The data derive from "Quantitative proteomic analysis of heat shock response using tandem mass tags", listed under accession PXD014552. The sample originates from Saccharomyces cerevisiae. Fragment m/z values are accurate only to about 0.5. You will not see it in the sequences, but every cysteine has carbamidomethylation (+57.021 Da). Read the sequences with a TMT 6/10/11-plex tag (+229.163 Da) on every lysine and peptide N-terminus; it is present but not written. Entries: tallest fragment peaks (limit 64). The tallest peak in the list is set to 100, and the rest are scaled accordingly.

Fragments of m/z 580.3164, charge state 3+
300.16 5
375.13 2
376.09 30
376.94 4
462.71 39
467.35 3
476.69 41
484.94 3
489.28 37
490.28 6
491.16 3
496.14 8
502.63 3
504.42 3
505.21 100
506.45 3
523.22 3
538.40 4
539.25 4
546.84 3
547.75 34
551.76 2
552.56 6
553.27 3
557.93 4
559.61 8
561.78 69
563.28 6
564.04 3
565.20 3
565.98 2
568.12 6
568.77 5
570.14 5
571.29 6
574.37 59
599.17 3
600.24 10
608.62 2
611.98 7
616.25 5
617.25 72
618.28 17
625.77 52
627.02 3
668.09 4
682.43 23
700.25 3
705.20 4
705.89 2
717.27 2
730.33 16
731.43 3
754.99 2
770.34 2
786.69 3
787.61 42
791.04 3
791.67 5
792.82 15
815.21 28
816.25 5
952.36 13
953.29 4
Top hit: YCFDHGIQLK 99%
PTMs: only the fixed ones
Error: -0.3 ppm
Matched intensity: 73%
Backbone bonds with an ion: 7 of 9
Peak identities: 505.21 = b6^2, 617.25 = y3, 561.78 = b7^2, 574.37 = precursor-H2O^3, 625.77 = b8^2, 476.69 = b5^2, 462.71 = y6^2, 489.28 = y2, 376.09 = y1, 815.21 = b4, 682.43 = b9^2, 618.28 = y3+i, 730.33 = y4, 952.36 = b5, 600.24 = y3-NH3, 496.14 = b6-H2O^2, 490.28 = y2+i, 816.25 = b4+i, 376.94 = y1+i, 953.29 = b5+i, 731.43 = y4+i, 700.25 = b3